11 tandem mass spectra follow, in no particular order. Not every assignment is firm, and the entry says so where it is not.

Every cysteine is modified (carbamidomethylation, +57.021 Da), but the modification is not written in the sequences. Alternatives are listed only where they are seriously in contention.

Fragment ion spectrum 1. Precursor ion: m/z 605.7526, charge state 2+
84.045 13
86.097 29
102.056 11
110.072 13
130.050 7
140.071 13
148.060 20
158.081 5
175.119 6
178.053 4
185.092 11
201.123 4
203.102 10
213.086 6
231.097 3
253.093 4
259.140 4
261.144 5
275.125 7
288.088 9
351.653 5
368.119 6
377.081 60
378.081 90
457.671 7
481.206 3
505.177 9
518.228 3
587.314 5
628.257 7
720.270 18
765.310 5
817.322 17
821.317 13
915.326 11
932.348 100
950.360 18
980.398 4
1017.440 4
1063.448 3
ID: ETSQHHDDLE 0.99
Precursor mass error: +0.7 ppm; Cleavages seen: 5 of 9; Order not shown by the fragments: E1-T2, S3-Q4, H6-D8
Assignments:
Imm-E-H2O: 84.045
Imm-L/I: 86.097
a1: 102.056
Imm-H: 110.072
y1-H2O: 130.050
y1: 148.060
a2: 203.102
b2-H2O: 213.086
b2: 231.097
internal-HD: 253.093
y2: 261.144
internal-HH: 275.125
b6-H2O++: 351.653
internal-HDD: 368.119
internal-HDDL: 481.206
internal-HHDD: 505.177
y5: 628.257
y6: 765.310
b7-H2O: 817.322
b8-H2O: 932.348
b8: 950.360
y8: 980.398
b9: 1063.448

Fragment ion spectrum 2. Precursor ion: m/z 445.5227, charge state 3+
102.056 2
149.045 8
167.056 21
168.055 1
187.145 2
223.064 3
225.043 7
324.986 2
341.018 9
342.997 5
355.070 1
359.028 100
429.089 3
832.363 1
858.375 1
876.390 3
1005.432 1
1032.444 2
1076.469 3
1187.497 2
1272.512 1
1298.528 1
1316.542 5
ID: EEAESTLQSFR and a calcium ion in place of two protons (+37.947 Da), position not fixed by the fragments 0.40
Assignments:
a1: 102.056
y8: 1005.432
y9: 1076.469
y10-H2O: 1187.497

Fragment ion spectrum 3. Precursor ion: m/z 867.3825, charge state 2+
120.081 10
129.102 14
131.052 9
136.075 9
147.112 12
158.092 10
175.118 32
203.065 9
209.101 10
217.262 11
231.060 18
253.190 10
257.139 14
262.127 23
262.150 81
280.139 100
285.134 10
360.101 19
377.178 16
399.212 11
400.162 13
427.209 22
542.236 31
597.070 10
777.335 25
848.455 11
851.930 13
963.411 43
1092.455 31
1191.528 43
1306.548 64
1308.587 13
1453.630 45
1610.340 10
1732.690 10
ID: AAHFDVEWGVEDDSR as its M+1 isotope 0.99
Cleavages seen: 9 of 14; Order not shown by the fragments: A1-H3, G9-D12
Assignments:
Imm-F: 120.081
y1-NH3: 158.092
y1: 175.118
internal-DS: 203.065
internal-AH: 209.101
internal-DD: 231.060
internal-HF-CO: 257.139
b3-H2O: 262.127
y2: 262.150
b3: 280.139
internal-HF: 285.134
internal-EDD: 360.101
y3: 377.178
a4: 399.212
internal-HFD: 400.162
b4: 427.209
b5: 542.236
y7: 777.335
y8: 963.411
y9: 1092.455
y10: 1191.528
y11: 1306.548
y12: 1453.630

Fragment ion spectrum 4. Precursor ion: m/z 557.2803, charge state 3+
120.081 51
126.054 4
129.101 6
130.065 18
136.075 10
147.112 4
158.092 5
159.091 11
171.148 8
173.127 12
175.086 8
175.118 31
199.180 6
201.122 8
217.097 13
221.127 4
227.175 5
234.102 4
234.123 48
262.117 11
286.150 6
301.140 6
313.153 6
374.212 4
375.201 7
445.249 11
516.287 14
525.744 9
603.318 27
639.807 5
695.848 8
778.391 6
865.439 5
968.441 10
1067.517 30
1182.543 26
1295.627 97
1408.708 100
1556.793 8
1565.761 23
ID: NFILDQTNVSAAAQR + a sodium ion in place of a proton (+21.982 Da) (site open) 0.90
Assignments:
Imm-F: 120.081
y1-NH3: 158.092
y1: 175.118
internal-IL-CO: 199.180
internal-IL: 227.175
a2: 234.123
b2: 262.117
y2-NH3: 286.150
y3: 374.212
b3: 375.201
y4: 445.249
y5: 516.287
y6: 603.318
y12-NH3++: 639.807
y13-H2O++: 695.848
y14++: 778.391
b8: 968.441
b9: 1067.517
y11: 1182.543
y12: 1295.627
y13: 1408.708

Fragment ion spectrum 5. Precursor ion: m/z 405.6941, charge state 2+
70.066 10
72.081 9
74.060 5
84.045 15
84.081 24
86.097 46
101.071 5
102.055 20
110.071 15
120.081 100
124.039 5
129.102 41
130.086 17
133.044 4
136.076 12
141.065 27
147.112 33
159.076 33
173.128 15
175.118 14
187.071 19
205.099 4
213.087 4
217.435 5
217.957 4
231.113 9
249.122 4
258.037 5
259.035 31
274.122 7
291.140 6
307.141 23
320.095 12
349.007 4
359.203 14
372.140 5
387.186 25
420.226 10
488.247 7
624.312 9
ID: ADFGLCK 0.90
Precursor mass error: -0.7 ppm; Cleavages seen: 4 of 6; Order not shown by the fragments: A1-D2, F3-G4
Assignments:
Imm-K-NH3: 84.081
Imm-L/I: 86.097
Imm-F: 120.081
y1-H2O: 129.102
y1-NH3: 130.086
y1: 147.112
a2: 159.076
b2: 187.071
internal-LC: 274.122
y2: 307.141
y3: 420.226
y5: 624.312

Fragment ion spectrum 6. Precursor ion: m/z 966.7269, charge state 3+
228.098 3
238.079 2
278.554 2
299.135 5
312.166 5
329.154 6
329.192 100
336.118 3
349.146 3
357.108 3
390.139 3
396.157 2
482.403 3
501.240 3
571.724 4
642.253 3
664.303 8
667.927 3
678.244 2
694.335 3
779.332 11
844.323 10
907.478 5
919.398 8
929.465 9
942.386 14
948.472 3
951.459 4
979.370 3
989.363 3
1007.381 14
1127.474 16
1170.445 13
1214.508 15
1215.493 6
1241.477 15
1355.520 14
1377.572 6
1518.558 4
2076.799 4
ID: SGWSSHSDYYANYYSGQYDYGDPGR as its M+3 isotope 0.99
Cleavages seen: 14 of 24; Order not shown by the fragments: S1-H6, S7-D8, G16-Q17, G21-D22, P23-R25
Assignments:
y3-NH3: 312.166
y3: 329.192
internal-DYG: 336.118
y5: 501.240
b6: 642.253
y6: 664.303
y7: 779.332
b8: 844.323
y8: 942.386
b9-H2O: 989.363
b9: 1007.381
y10: 1127.474
b10: 1170.445
y11: 1214.508
b11: 1241.477
b12: 1355.520
y12: 1377.572

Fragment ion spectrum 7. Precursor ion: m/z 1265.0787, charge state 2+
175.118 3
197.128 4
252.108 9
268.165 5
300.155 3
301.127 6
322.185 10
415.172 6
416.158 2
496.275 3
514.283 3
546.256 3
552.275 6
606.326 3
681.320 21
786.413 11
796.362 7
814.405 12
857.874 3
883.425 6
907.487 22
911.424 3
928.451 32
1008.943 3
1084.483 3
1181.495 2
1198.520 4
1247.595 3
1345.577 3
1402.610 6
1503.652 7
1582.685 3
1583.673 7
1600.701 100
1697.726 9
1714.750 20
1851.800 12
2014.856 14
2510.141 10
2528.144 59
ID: LTALDYHNPTGFNCKDETEFR as its M+1 isotope 0.99
Cleavages seen: 13 of 20; Order not shown by the fragments: L1-D5, C14-D16, T18-E19
Assignments:
y1: 175.118
b2-H2O: 197.128
internal-HN: 252.108
b3-H2O: 268.165
internal-ALD: 300.155
internal-YH: 301.127
y2: 322.185
internal-YHN: 415.172
internal-DYH: 416.158
b5-H2O: 496.275
b5: 514.283
y4: 552.275
y5: 681.320
a7: 786.413
b7: 814.405
y14++: 857.874
b8-NH3: 911.424
b8: 928.451
y8: 1084.483
y9-NH3: 1181.495
y9: 1198.520
y10: 1345.577
y11: 1402.610
y12: 1503.652
y13-H2O: 1582.685
y13-NH3: 1583.673
y13: 1600.701
y14-NH3: 1697.726
y14: 1714.750
y15: 1851.800
y16: 2014.856
precursor: 2528.144

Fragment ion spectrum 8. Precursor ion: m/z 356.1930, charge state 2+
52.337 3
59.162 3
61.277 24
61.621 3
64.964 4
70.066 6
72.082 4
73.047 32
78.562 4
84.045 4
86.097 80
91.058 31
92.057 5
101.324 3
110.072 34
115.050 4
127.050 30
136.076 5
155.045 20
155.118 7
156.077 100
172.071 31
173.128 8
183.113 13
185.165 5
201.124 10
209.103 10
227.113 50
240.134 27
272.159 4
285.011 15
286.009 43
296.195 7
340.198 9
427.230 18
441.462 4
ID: GNISIAH 0.98
Precursor mass error: +0.4 ppm; Cleavages seen: 5 of 6; Order not shown by the fragments: G1-N2
Assignments:
Imm-L/I: 86.097
Imm-H: 110.072
b2-NH3: 155.045
y1: 156.077
b2: 172.071
internal-IS-CO: 173.128
internal-IS-H2O: 183.113
internal-IS: 201.124
y2-H2O: 209.103
y2: 227.113
internal-SIA: 272.159
y3: 340.198
y4: 427.230

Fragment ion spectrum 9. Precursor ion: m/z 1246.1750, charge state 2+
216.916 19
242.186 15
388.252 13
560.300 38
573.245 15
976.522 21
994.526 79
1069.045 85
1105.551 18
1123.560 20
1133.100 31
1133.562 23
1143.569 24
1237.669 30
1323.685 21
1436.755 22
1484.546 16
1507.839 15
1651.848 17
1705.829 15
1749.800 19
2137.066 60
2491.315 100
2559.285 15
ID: ILKPGTTESGALSLEPSHIGDLQK 0.90
Precursor mass error: +1.0 ppm; Cleavages seen: 10 of 23; Order not shown by the fragments: P4-E8, S9-G10, S13-L14, P16-I19, G20-D21, L22-K24
Assignments:
internal-LK: 242.186
y3: 388.252
y5: 560.300
internal-PGTTES: 573.245
y9-H2O: 976.522
y9: 994.526
y21++: 1069.045
y10-H2O: 1105.551
y10: 1123.560
y22++: 1133.100
precursor-NH3++: 1237.669
y12: 1323.685
y13: 1436.755
y14: 1507.839
y16: 1651.848
y21: 2137.066
precursor: 2491.315

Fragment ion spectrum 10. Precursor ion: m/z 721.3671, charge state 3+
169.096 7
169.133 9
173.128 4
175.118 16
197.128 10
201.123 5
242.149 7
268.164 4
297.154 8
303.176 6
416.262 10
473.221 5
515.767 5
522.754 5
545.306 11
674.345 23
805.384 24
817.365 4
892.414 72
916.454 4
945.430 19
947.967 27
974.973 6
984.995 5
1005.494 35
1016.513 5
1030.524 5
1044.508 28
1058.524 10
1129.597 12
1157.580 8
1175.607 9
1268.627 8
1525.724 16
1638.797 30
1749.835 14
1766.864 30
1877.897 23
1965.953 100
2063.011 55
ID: VPAQQLQEAGILSMEELQR, carrying a sodium ion in place of a proton (+21.982 Da) at an undetermined site 0.90
Assignments:
internal-PA: 169.096
a2: 169.133
internal-LS-CO: 173.128
y1: 175.118
b2: 197.128
internal-LS: 201.123
internal-QL: 242.149
b3: 268.164
internal-PAQ: 297.154
y2: 303.176
y3: 416.262
y4: 545.306
y5: 674.345
y6: 805.384
y7: 892.414
b8: 916.454
y16++: 947.967
y17-NH3++: 974.973
y8: 1005.494
a10: 1016.513
b10: 1044.508
a11: 1129.597
b11: 1157.580
y10: 1175.607
y13: 1525.724
y14: 1638.797
y15-NH3: 1749.835
y15: 1766.864
y16-NH3: 1877.897
y17: 1965.953
y18: 2063.011

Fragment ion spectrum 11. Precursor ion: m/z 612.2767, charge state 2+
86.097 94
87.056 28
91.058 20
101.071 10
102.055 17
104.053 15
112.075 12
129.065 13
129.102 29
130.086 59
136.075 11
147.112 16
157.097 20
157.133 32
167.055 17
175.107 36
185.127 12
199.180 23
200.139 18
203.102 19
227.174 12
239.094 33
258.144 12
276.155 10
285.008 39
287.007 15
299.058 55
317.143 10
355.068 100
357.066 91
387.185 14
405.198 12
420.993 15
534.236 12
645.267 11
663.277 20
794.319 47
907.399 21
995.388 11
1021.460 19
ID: TTNLMEEEEK 0.99
Precursor mass error: +0.1 ppm; Cleavages seen: 8 of 9; Order not shown by the fragments: none
Assignments:
Imm-L/I: 86.097
Imm-N: 87.056
Imm-E: 102.055
Imm-M: 104.053
y1-H2O: 129.102
y1-NH3: 130.086
y1: 147.112
a2: 175.107
b2: 203.102
y2-H2O: 258.144
y2: 276.155
b3: 317.143
y3-H2O: 387.185
y3: 405.198
y4: 534.236
y5-H2O: 645.267
y5: 663.277
y6: 794.319
y7: 907.399
y8: 1021.460

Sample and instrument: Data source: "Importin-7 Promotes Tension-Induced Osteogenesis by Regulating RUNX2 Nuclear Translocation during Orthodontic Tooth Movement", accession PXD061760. Species sampled: Rattus norvegicus. The proteins were cleaved with trypsin. The instrument in this experiment was Q Exactive. Fragment peaks have been charge-reduced to 1+ wherever their charge could be determined.